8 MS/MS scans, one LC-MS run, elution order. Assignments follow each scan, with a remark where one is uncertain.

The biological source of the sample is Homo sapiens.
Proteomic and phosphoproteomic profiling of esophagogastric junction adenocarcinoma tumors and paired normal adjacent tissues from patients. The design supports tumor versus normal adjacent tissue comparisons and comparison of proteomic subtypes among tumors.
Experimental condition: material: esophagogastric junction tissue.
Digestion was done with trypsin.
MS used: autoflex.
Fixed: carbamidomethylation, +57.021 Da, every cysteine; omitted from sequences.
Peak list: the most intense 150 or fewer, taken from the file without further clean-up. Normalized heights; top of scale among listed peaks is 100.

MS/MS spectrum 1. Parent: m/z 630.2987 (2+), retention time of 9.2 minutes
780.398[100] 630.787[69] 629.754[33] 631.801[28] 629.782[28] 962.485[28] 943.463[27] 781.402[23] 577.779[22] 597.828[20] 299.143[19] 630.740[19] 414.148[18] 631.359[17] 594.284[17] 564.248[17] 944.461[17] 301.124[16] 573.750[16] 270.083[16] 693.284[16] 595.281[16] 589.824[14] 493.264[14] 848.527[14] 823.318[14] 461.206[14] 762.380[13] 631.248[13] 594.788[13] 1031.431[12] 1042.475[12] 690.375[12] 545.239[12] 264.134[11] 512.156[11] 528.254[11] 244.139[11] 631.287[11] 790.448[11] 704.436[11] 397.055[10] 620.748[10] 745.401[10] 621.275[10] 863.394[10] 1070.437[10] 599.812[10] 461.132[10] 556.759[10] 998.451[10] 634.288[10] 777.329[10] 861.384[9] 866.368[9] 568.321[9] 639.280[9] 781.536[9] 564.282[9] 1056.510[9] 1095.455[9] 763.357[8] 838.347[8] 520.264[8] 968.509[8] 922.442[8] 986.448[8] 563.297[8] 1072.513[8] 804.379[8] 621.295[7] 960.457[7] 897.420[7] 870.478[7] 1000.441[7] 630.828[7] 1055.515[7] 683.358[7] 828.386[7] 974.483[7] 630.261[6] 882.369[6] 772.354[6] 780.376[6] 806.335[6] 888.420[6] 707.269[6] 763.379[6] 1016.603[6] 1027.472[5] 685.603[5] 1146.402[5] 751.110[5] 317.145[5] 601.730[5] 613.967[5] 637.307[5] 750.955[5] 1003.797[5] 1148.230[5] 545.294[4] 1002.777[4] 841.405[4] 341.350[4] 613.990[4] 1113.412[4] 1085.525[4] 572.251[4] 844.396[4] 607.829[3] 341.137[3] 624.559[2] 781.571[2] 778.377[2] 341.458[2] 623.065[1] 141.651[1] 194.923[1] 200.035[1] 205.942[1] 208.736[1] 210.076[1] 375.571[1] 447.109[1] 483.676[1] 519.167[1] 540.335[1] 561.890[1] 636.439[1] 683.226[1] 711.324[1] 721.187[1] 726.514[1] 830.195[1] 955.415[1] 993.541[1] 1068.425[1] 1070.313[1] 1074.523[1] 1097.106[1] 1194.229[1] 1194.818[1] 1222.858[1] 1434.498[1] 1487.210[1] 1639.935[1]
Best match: STQYPDVNHAK [98%]
Calculated mass: 1258.5942 Da; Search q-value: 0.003; Species: Homo sapiens; Observed mass: 1258.583 Da; Peptide ends: one end was not made by the enzyme
Identified fragments: 317.145 b3; 568.321 y5; 577.779 y10-18^2; 621.295 p-18^2; 683.358 y6; 762.380 y7-18; 763.379 y7-18 13C; 780.398 y7; 781.402 y7 13C; 943.463 y8; 944.461 y8 13C; 1042.475 b9

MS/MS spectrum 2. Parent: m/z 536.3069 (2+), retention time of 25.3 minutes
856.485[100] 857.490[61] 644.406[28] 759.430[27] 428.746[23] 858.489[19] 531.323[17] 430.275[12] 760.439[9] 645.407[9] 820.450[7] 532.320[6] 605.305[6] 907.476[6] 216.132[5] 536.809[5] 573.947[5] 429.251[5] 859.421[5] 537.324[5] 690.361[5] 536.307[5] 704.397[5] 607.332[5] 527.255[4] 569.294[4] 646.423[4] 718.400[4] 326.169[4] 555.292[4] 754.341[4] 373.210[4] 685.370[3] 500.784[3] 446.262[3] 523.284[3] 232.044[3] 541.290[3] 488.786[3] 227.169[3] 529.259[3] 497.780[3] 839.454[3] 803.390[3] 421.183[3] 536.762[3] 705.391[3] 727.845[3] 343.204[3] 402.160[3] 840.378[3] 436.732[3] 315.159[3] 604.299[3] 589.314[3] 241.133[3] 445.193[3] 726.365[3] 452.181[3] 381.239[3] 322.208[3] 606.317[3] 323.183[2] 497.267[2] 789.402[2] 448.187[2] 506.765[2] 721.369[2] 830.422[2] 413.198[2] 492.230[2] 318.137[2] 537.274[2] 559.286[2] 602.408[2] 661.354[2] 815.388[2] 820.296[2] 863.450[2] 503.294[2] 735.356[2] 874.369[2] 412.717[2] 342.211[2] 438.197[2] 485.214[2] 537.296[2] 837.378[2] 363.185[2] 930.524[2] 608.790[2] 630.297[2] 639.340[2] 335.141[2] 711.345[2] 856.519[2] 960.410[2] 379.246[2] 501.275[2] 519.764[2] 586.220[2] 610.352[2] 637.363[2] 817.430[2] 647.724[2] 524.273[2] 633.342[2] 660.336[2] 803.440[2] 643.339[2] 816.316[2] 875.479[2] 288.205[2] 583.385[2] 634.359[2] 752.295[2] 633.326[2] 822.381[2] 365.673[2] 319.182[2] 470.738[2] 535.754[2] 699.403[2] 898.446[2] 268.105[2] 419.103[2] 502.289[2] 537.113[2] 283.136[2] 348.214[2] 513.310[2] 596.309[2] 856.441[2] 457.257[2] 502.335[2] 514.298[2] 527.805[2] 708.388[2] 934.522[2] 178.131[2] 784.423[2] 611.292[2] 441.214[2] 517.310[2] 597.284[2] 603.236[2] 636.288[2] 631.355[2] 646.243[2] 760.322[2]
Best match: SKPDLTAALR [99%]
Calculated mass: 1070.6084 Da; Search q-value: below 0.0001; Observed mass: 1070.599 Da; Peptide ends: one end was not made by the enzyme
Identified fragments: 216.132 b2; 288.205 y2; 326.169 PDL internal; 342.211 y3-17; 428.746 y8^2; 429.251 y8^2 13C; 430.275 y4; 513.310 y5-18; 514.298 y5-17; 523.284 b5-18; 524.273 b5-17; 531.323 y5; 536.307 p^2; 536.809 p^2 13C; 541.290 b5; 569.294 PDLTAA internal; 644.406 y6; 645.407 y6 13C; 759.430 y7; 760.439 y7 13C; 784.423 b8; 839.454 y8-17; 856.485 y8; 857.490 y8 13C; 858.489 y8 13C2

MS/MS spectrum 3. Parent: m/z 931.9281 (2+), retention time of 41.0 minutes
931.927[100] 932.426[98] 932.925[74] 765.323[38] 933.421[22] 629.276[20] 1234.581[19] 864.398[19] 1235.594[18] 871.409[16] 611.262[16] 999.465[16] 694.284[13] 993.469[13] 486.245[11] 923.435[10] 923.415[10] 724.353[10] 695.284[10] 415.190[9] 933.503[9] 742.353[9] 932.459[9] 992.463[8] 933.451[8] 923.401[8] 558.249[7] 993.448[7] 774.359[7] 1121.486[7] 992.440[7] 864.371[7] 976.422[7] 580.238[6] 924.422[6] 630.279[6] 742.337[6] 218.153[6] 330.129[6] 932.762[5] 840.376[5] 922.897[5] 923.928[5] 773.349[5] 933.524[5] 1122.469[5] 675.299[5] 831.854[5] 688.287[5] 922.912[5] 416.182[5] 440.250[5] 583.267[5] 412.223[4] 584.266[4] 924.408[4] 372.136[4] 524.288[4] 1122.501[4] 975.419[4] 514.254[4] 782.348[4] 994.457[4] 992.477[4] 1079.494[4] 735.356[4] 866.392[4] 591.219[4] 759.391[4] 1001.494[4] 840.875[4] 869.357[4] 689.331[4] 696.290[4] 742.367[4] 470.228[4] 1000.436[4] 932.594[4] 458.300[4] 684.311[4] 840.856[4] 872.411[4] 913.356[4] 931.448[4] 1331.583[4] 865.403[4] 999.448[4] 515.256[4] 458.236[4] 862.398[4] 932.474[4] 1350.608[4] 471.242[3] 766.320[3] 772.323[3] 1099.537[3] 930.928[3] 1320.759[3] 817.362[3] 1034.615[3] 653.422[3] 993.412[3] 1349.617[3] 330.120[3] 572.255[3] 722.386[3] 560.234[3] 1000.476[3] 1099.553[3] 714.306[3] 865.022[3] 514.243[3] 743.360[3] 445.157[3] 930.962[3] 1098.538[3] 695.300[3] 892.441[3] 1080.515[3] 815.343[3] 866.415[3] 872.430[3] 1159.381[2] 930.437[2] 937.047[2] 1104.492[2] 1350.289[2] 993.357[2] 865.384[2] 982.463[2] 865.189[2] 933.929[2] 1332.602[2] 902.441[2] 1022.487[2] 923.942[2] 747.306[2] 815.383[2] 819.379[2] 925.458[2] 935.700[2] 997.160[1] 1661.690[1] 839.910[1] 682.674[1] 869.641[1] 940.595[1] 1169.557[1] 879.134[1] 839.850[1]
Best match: LADDVDLEQVANETHGH [99%]
Calculated mass: 1861.8442 Da; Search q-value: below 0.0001; Species: Homo sapiens; Observed mass: 1861.842 Da; Peptide ends: one end was not made by the enzyme
Identified fragments: 330.129 DDV internal; 415.190 b4; 445.157 DDVD internal; 514.254 b5; 580.238 y5; 611.262 b6-18; 629.276 b6; 630.279 b6 13C; 675.299 y12^2; 694.284 y6; 695.284 y6 13C; 696.290 y6 13C2; 724.353 b7-18; 742.367 b7; 747.306 y7-18; 765.323 y7; 773.349 y14-18^2; 782.348 y14^2; 817.362 b15-17^2; 864.398 y8; 866.392 y16-18^2; 871.409 b8; 872.411 b8 13C; 922.912 p-18^2; 923.415 p-17^2; 931.927 p^2; 932.426 p^2 13C; 975.419 y9-17; 992.463 y9; 999.465 b9; 1000.476 b9 13C; 1080.515 b10-18; 1098.538 b10; 1099.537 b10 13C; 1104.492 y10-17; 1121.486 y10; 1169.557 b11; 1234.581 y11; 1235.594 y11 13C; 1331.583 y12-18; 1349.617 y12; 1661.690 y15-17

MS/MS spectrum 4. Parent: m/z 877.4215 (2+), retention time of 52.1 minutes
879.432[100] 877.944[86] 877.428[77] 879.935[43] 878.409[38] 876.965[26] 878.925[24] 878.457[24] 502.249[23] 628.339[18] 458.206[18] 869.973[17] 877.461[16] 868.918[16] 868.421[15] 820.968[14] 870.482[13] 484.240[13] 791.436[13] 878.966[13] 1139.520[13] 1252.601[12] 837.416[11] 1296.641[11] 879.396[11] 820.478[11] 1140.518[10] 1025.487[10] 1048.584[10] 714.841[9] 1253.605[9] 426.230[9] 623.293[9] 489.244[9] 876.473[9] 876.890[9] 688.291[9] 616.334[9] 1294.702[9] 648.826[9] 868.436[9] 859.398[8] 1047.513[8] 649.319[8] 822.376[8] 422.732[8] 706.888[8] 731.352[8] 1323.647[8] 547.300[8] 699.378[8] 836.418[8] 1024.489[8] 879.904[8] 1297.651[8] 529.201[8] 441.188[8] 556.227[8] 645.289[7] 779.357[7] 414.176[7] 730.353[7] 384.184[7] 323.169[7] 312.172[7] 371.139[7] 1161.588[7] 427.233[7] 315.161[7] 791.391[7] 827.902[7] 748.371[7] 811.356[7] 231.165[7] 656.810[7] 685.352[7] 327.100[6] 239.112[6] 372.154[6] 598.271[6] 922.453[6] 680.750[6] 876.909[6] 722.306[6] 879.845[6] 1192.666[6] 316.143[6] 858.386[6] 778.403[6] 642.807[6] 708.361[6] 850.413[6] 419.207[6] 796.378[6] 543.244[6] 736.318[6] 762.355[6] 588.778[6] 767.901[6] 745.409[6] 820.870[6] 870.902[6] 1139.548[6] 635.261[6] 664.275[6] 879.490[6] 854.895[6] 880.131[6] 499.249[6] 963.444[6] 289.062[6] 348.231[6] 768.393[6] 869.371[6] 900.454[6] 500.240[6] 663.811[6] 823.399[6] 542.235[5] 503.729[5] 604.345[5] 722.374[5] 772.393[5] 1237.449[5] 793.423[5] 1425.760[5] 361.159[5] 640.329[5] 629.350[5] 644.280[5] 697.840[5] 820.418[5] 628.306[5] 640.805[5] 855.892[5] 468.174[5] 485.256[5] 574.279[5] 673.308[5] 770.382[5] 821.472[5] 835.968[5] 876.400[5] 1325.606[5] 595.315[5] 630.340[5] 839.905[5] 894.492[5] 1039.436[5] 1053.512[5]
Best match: IETSALDSTNVEEAFK [85%]
Calculated mass: 1752.8418 Da; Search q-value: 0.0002; Species: Homo sapiens; Observed mass: 1752.828 Da; Peptide ends: one end was not made by the enzyme
Identified fragments: 484.240 b5-18; 502.249 b5; 623.293 y5; 722.374 y6; 730.353 b7; 820.870 y15^2; 836.418 y7; 868.421 p-18^2; 868.918 p-18^2 13C; 877.428 p^2; 1024.489 y9; 1025.487 y9 13C; 1139.520 y10; 1140.518 y10 13C; 1252.601 y11; 1253.605 y11 13C; 1323.647 y12

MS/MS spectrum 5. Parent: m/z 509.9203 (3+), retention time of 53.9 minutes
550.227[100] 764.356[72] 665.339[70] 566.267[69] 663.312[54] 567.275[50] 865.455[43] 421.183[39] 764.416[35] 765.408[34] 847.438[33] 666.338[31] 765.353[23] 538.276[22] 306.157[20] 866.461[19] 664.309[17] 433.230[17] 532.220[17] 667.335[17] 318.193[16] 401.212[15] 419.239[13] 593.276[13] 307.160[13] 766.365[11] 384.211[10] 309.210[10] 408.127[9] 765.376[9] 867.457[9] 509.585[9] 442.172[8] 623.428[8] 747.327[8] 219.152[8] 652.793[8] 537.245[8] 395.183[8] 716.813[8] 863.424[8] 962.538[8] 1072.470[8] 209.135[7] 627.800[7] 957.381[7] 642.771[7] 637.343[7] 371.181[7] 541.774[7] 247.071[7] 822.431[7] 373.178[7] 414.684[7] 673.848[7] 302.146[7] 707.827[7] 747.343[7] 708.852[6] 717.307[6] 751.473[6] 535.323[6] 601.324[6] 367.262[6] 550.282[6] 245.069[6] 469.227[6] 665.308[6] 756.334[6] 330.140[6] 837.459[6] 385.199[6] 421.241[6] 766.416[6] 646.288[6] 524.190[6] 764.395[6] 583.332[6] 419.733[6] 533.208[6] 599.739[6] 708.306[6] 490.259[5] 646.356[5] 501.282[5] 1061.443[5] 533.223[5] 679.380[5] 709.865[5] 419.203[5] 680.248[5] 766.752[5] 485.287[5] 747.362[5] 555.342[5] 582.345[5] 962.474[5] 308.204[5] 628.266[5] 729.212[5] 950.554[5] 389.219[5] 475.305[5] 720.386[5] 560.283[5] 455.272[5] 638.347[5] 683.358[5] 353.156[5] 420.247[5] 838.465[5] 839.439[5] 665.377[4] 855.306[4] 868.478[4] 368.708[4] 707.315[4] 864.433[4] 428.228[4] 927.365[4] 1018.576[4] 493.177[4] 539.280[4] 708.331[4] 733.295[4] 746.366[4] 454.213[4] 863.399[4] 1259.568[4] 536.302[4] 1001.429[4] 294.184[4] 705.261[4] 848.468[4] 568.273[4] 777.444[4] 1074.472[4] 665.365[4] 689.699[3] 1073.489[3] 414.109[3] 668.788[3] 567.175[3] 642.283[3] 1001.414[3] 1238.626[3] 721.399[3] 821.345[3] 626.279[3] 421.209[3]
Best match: [Glu->pyro-Glu]-EAFVHVVTLEDMR [65%]
Observed mass: 1526.739 Da
Identified fragments: 247.071 DM internal; 302.146 a3; 306.157 y2; 330.140 b3; 421.183 y3; 433.230 b8^2; 532.220 y4-18; 533.208 y4-17; 533.223 y4-18 13C; 538.276 a5; 539.280 a5 13C; 541.774 y9-17^2; 550.227 y4; 550.282 y9^2; 566.267 b5; 567.275 b5 13C; 637.343 a6; 638.347 a6 13C; 646.288 y5-17; 663.312 y5; 664.309 y5 13C; 665.308 y5 13C2; 665.339 b6; 666.338 b6 13C; 667.335 b6 13C2; 747.327 y6-17; 764.356 y6; 764.416 b7; 765.353 y6 13C; 837.459 a8; 838.465 a8 13C; 847.438 b8-18; 863.424 y7; 864.433 y7 13C; 865.455 b8; 866.461 b8 13C; 867.457 b8 13C2

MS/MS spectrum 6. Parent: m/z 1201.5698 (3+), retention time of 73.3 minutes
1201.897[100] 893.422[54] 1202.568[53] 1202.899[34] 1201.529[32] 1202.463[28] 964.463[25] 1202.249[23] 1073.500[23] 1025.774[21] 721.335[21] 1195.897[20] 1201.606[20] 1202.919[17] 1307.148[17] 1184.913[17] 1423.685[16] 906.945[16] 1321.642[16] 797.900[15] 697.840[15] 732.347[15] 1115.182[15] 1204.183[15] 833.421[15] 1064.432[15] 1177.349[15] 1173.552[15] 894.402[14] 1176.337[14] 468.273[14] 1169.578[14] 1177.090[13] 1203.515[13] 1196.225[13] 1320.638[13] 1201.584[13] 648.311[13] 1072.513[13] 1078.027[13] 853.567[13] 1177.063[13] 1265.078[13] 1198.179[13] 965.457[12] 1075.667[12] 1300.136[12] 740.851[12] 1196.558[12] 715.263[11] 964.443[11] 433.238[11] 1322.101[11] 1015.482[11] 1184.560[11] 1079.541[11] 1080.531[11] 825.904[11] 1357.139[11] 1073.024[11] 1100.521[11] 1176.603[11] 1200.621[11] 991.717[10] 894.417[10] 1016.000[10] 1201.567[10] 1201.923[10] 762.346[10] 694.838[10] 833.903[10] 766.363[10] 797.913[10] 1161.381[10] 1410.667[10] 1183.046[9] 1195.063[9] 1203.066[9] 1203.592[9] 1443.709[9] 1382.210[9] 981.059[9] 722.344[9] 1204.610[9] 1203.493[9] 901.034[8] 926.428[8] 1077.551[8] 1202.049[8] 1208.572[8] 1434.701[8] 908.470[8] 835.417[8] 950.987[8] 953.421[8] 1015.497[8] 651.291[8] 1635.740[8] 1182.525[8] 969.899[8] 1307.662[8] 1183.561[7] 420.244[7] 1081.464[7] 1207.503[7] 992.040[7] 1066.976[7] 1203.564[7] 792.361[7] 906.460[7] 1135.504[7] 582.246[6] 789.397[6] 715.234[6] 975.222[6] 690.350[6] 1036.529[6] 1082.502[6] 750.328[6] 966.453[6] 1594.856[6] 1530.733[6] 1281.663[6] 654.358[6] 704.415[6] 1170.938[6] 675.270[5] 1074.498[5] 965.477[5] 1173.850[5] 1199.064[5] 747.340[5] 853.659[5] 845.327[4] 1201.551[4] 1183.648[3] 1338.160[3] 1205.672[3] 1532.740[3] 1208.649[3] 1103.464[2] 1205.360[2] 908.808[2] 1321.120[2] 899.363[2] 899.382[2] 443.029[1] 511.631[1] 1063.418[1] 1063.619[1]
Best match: TNVAN[Deamidated]FPGHSGPITSIAFSENGYYLATAADDSSVK [35%]; else TN[Deamidated]VANFPGHSGPITSIAFSENGYYLATAADDSSVK [35%]; else TNVANFPGHSGPITSIAFSEN[Deamidated]GYYLATAADDSSVK [5%]
The doubt is over which residue is modified.
Observed mass: 3601.688 Da
Identified fragments under the best match: 420.244 y4; 648.311 b6; 697.840 b14^2; 721.335 y7; 722.344 y7 13C; 732.347 b15-18^2; 789.397 b16-17^2; 792.361 y8; 797.900 b16^2; 833.421 b17^2; 893.422 y9; 906.945 b18^2; 964.463 y10; 965.457 y10 13C; 966.453 y10 13C2; 1077.551 y11; 1100.521 b22^2; 1173.552 b23-17^2; 1195.897 p-17^3; 1196.225 p-17^3 13C; 1196.558 p-17^3 13C2; 1201.567 p^3; 1203.592 y23-17^2; 1635.740 b32^2

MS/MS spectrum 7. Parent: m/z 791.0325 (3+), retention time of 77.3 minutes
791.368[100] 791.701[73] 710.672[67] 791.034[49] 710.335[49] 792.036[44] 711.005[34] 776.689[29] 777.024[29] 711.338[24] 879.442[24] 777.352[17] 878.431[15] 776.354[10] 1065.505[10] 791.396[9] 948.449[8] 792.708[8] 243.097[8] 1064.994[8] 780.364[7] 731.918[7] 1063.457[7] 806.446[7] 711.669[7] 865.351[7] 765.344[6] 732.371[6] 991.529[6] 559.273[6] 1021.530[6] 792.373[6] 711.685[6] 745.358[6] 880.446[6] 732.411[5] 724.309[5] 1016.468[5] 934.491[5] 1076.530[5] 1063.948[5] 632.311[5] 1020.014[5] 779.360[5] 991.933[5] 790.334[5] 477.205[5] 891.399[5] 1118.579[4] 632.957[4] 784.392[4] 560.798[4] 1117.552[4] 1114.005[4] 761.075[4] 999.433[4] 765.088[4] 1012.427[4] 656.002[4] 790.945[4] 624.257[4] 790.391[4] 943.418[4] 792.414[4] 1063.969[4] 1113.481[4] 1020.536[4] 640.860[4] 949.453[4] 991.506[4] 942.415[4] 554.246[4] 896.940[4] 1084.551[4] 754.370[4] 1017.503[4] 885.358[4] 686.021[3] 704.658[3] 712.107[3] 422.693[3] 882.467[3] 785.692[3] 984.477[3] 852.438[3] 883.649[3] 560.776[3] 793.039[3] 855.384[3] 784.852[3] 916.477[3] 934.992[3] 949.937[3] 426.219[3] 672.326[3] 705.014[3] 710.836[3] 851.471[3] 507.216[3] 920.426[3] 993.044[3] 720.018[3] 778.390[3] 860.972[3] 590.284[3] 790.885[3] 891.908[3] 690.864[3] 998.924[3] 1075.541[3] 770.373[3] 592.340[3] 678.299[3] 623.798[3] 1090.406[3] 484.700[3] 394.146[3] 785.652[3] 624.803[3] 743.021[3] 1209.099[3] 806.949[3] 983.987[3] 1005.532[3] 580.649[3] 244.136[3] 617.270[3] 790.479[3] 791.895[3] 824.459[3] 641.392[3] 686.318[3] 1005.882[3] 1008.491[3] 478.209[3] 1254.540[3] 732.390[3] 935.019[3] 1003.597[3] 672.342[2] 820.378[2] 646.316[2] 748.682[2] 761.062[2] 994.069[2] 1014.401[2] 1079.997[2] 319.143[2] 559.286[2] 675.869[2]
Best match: [Delta:H(2)C(2)]-TDPHLCDFLETHFLDEEVK [80%]
Observed mass: 2370.076 Da
Identified fragments: 243.097 b2; 477.205 b4; 478.209 b4 13C; 554.246 b9-18^2; 559.273 y9^2; 590.284 b5; 623.798 y10^2; 678.299 b11^2; 710.335 y17^3; 710.672 y17^3 13C; 711.005 y17^3 13C2; 711.338 y17^3 13C3; 732.371 y6; 745.358 y12-17^2; 791.034 p^3; 791.368 p^3 13C; 791.701 p^3 13C2; 792.036 p^3 13C3; 865.351 b7; 879.442 y7; 880.446 y7 13C; 891.399 y14^2; 891.908 y14^2 13C; 998.924 b16^2; 999.433 b16^2 13C; 1012.427 b8; 1016.468 y16^2; 1063.457 b17^2; 1064.994 y17^2; 1114.005 y18-17^2; 1117.552 y9; 1254.540 b10

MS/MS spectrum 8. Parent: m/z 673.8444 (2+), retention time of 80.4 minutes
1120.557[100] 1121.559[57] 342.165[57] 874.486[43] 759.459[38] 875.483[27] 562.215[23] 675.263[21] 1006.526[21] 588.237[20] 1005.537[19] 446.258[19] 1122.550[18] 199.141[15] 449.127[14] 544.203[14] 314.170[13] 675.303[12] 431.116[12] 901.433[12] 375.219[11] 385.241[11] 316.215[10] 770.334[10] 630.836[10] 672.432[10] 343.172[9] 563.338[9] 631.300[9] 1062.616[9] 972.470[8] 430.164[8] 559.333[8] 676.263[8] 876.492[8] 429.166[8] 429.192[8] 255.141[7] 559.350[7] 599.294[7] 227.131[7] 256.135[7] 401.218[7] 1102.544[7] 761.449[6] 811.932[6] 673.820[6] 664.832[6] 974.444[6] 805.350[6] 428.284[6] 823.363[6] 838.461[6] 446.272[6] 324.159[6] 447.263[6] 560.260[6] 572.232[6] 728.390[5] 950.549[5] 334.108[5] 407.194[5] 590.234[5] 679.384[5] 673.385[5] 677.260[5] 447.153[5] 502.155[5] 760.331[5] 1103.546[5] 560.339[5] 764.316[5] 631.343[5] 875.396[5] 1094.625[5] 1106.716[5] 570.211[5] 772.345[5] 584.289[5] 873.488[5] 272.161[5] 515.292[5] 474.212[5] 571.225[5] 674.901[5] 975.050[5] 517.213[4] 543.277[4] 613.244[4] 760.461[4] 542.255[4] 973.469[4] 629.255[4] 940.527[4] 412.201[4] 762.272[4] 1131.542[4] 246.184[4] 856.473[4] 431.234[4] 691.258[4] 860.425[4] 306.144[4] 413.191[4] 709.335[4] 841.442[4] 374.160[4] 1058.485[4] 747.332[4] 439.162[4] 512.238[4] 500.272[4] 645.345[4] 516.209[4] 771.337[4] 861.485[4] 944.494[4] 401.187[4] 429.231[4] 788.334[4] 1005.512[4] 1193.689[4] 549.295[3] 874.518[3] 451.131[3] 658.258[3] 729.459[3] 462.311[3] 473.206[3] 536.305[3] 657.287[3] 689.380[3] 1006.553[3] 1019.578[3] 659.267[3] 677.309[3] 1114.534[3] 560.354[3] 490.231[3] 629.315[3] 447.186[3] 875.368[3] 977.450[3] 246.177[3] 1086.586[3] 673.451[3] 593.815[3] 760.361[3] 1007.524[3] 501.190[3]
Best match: [Delta:H(2)C(2)]-SLDMDSIIAEVK [80%]
Observed mass: 1345.674 Da
Identified fragments: 199.141 a2; 246.184 y2; 314.170 a3; 324.159 b3-18; 334.108 MDS internal; 342.165 b3; 343.172 b3 13C; 375.219 y3; 385.241 SIIA internal; 429.231 y4-17; 446.258 y4; 473.206 b4; 559.350 y5; 560.354 y5 13C; 570.211 b5-18; 588.237 b5; 664.832 p-18^2; 759.459 y7; 760.461 y7 13C; 770.334 b7-18; 771.337 b7-18 13C; 788.334 b7; 856.473 y8-18; 874.486 y8; 901.433 b8; 972.470 b9; 973.469 b9 13C; 1005.537 y9; 1102.544 y10-18; 1103.546 y10-18 13C; 1120.557 y10; 1121.559 y10 13C